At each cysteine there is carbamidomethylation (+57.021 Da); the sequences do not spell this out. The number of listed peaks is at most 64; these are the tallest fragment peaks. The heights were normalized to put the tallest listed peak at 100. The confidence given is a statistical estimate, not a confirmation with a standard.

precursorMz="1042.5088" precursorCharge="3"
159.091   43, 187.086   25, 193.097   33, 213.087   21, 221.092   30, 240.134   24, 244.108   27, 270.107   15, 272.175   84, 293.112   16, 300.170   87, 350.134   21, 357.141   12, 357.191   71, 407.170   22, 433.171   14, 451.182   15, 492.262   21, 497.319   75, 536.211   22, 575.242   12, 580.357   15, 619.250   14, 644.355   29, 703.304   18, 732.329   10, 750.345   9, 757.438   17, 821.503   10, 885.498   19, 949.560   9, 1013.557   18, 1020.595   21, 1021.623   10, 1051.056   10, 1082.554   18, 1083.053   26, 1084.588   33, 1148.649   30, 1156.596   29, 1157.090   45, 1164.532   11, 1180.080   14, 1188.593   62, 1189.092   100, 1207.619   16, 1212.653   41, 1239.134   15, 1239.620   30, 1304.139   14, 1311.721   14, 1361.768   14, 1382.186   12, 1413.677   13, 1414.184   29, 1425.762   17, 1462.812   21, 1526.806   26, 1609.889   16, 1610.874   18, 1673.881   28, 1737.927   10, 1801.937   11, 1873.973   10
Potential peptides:
#1 IWGYETPDGSFAQFTNVQAQQLM[Oxidation]PRPK (99%)
Modified residues: oxidation on M23
Intensity explained: 83%
Backbone bonds with an ion: 16 of 26
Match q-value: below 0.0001
Source protein: Crotonyl-CoA reductase (ccrA, Q5LXF6)
Precursor neutral mass: 3124.505 Da
Order not fixed by the main ion series: I1-W2, Y4-T6, P7-D8, G9-A12, P24-K27
Identified fragments:
159.091   43 W immonium, 187.086   25 unknown, 193.097   33 internal GY-28, 213.087   21 internal PD, 221.092   30 internal GY, 240.134   24 unknown, 244.108   27 internal WG, 270.107   15 internal PDG, 272.175   84 a(2), 293.112   16 internal YE, 300.170   87 b(2), 350.134   21 internal GYE, 357.141   12 internal PDGS, 357.191   71 b(3), 407.170   22 internal WGY, 433.171   14 unknown, 451.182   15 internal GYET, 492.262   21 unknown, 497.319   75 y(4), 536.211   22 internal WGYE, 575.242   12 internal PDGSFA, 580.357   15 y(5)-64, 619.250   14 unknown, 644.355   29 y(5), 703.304   18 unknown, 732.329   10 b(6)-18, 750.345   9 b(6), 757.438   17 y(6), 821.503   10 y(7)-64, 885.498   19 y(7), 949.560   9 y(8)-64, 1013.557   18 y(8), 1020.595   21 y(9)-64, 1021.623   10 unknown, 1051.056   10 unknown, 1082.554   18 y(19)(2+), 1083.053   26 y(19)(2+) M+1, 1084.588   33 y(9), 1148.649   30 y(10)-64, 1156.596   29 y(21)-64(2+), 1157.090   45 y(21)-64(2+) M+1, 1164.532   11 unknown, 1180.080   14 y(21)-17(2+), 1188.593   62 y(21)(2+), 1189.092   100 y(21)(2+) M+1, 1207.619   16 unknown, 1212.653   41 y(10), 1239.134   15 unknown, 1239.620   30 unknown, 1304.139   14 unknown, 1311.721   14 y(11), 1361.768   14 y(12)-64, 1382.186   12 unknown, 1413.677   13 y(25)(2+), 1414.184   29 y(25)(2+) M+1, 1425.762   17 y(12), 1462.812   21 y(13)-64, 1526.806   26 y(13), 1609.889   16 y(14)-64, 1610.874   18 unknown, 1673.881   28 y(14), 1737.927   10 unknown, 1801.937   11 y(15), 1873.973   10 unknown

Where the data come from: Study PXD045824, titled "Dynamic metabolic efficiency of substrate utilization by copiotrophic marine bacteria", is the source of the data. The study covers Alteromonas macleodii and Ruegeria pomeroyi DSS-3. Sample conditions: strain: DSS-3; material: cells; medium: acetate. Cleaved with trypsin. Note that the instrument was Orbitrap Fusion.